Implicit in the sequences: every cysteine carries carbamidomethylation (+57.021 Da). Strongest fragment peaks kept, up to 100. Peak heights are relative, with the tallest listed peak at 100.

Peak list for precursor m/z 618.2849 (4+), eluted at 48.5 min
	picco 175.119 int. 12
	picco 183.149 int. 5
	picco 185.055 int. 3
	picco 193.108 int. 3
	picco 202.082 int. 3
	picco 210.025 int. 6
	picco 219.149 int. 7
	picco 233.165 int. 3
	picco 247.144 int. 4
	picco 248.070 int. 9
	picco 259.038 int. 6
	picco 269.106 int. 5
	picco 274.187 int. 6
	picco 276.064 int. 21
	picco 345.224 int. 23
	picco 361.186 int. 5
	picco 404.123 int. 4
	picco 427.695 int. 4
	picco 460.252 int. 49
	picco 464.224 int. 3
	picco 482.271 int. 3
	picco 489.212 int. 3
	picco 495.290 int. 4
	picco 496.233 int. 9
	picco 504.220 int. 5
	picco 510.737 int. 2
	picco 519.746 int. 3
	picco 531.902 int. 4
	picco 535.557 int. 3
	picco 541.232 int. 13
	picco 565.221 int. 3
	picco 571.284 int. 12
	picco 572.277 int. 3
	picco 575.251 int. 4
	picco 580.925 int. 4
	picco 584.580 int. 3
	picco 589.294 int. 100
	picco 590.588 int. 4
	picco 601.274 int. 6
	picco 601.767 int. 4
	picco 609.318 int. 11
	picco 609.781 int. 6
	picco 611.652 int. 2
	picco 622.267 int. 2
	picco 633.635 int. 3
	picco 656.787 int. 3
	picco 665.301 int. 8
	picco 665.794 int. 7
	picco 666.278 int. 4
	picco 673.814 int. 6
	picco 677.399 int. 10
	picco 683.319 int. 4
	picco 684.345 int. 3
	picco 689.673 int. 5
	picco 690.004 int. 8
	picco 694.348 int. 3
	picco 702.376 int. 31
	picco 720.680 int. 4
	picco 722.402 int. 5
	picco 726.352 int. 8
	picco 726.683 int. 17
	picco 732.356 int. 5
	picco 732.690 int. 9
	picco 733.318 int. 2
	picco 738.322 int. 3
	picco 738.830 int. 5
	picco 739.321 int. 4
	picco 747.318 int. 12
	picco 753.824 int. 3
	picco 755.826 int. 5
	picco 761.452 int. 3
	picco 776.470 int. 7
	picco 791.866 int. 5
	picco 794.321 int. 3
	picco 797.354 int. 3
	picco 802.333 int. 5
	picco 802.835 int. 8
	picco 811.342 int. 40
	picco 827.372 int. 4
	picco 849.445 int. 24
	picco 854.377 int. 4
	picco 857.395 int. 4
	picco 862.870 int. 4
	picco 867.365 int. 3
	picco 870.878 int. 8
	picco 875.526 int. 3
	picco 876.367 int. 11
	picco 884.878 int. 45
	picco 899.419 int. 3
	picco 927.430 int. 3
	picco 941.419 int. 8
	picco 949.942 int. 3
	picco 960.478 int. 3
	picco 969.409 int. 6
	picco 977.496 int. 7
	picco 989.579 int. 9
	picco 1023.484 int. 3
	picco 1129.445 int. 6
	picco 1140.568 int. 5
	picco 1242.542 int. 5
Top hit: DCQLN(-nh3)AHKDHQYQFLEDAVR
Assignment confidence: 0.45
Other contenders: DCQLNAHKDHQ(-nh3)YQFLEDAVR (confidence 0.20)
Measured neutral mass: 2469.110 Da
Identified fragments under the best match:
175.119: y(1)
248.070: a(2)
274.187: y(2)
276.064: b(2)
345.224: y(3)
404.123: b(3)
460.252: y(4)
541.232: b(13)+++
571.284: y(5)-H2O
589.294: y(5)
689.673: y(17)+++
690.004: y(17)+++ isotope
702.376: y(6)
732.356: y(18)+++
732.690: y(18)+++ isotope
747.318: b(12)++
802.333: b(13)-H2O++
802.835: b(13)-NH3++
811.342: b(13)++
849.445: y(7)
876.367: b(14)-NH3++
884.878: b(14)++
941.419: b(15)++
960.478: y(8)-NH3
977.496: y(8)
1140.568: y(9)

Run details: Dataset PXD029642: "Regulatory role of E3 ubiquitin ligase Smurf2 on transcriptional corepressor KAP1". Sample organism: Homo sapiens. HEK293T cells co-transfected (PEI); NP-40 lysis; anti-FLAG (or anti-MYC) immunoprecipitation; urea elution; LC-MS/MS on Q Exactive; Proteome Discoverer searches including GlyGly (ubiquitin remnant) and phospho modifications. The sample: strain: HEK293T; material: cells; genotype: FLAG-KAP1 overexpression. Protease for the digest: trypsin. Instrument: Q Exactive (fragmentation by HCD).